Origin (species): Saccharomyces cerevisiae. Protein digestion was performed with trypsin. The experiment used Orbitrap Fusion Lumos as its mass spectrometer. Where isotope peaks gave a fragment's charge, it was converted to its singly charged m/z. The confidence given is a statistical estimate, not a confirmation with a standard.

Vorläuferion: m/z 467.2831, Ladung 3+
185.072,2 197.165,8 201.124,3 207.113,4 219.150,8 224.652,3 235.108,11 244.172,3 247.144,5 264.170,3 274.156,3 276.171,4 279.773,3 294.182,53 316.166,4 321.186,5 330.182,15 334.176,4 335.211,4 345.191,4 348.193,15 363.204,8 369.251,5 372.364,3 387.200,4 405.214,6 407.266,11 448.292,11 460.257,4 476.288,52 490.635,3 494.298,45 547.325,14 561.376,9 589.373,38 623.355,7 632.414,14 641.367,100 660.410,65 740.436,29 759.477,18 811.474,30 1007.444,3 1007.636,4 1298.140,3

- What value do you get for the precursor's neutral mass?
  The expression (m/z − 1.00728) × 3 evaluates to 1398.827 Da.

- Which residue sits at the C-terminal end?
  Lysine [K].

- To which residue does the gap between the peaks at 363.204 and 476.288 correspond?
  For a gap of 113.084, the match is leucine or isoleucine (L/I), with residue mass 113.084.

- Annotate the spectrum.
  641.367  y5
660.410  b6
294.182  y2
476.288  b4
494.298  y4
589.373  b5
811.474  y7
740.436  y6
759.477  b7
348.193  internal-YAI
632.414  a6
407.266  y3
448.292  a4
235.108  internal-YA
561.376  a5
219.150  internal-VF-CO
363.204  b3
623.355  y5-H2O
405.214  internal-AVFS
321.186  y5++
369.251  internal-AILA
247.144  internal-VF
316.166  internal-VFS-H2O
334.176  internal-VFS
276.171  y2-H2O
207.113  internal-YA-CO
345.191  b3-H2O
335.211  a3
201.124  internal-SI
264.170  a2
274.156  b2-H2O

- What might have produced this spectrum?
  KYAILAVFSIFK (prob. 99%)

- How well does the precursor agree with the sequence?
  Theoretical m/z 467.2831; mass error 0.0 ppm.

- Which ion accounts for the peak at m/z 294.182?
  m/z 294.182 is due to y2, that is, the last 2 residues (FK), charge 1+.

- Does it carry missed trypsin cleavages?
  1: after K1.

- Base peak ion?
  Ion: y5. m/z: 641.367. Corresponds to the last 5 residues (FSIFK), charge 1+.